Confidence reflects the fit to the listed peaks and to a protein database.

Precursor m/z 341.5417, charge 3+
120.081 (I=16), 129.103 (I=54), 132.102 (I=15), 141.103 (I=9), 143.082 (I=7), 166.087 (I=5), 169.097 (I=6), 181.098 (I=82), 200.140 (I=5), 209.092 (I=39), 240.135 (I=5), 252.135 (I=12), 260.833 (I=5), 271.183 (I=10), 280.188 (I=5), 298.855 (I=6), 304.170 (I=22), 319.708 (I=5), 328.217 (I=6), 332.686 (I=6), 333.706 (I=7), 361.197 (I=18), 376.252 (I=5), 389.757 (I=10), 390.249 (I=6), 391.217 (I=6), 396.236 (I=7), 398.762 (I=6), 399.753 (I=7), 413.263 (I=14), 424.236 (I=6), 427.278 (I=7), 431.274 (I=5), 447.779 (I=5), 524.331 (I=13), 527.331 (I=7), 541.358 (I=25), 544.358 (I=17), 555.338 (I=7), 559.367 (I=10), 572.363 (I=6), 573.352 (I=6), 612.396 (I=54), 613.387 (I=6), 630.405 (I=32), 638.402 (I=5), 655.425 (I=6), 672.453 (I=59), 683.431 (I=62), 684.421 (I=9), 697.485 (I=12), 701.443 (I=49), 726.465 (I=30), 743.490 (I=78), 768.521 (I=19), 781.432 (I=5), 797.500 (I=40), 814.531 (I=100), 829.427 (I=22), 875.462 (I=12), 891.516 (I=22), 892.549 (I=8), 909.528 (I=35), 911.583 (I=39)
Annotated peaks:
132.102 y1+ +L
544.358 y4+ +RQK
672.453 y5+ +K
743.490 y6+ +A
814.531 y7+ +A
911.583 y8+ +P
209.092 b2+ +[-17.0265]-QP
240.135 b5++ +AAK
891.516 b8+ +RQK
527.331 y4-NH3+
655.425 y5-NH3+
328.217 y5-NH3++
726.465 y6-NH3+
797.500 y7-NH3+
447.779 y8-NH3++
181.098 a2+
252.135 a3+
141.103 int(PA-CO)
143.082 int(AA)
169.097 int(PA)
200.140 int(AK)
413.263 int(KRQ)
427.278 int(AAKR)
524.331 int(PAAKR)
541.358 int(KRQK)
Peptide matches:
1) [-17.0265]-QPAAKRQKL	99%
PTMs: cyclisation to pyroglutamate on the N-terminus; Monoisotopic mass: 1021.6033 Da; Error: +0.0 ppm; Share of listed intensity explained: 53%; From protein: Metastasis-associated protein MTA2 (MTA2, O94776); Residues: 588-596; Measured neutral mass: 1021.603 Da

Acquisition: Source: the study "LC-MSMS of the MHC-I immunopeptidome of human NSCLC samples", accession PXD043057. Derived from Homo sapiens. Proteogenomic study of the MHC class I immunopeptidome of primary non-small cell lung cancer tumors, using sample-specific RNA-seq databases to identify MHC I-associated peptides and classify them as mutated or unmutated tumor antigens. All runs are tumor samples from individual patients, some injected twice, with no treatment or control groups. The sample: material: lung tumor tissue; clinical group: non-small cell lung carcinoma; extract: MHC class I immunoprecipitation (W6/32), eluted peptides. The peptides under study were measured in the absence of a protease digestion step. Run on orbitrap.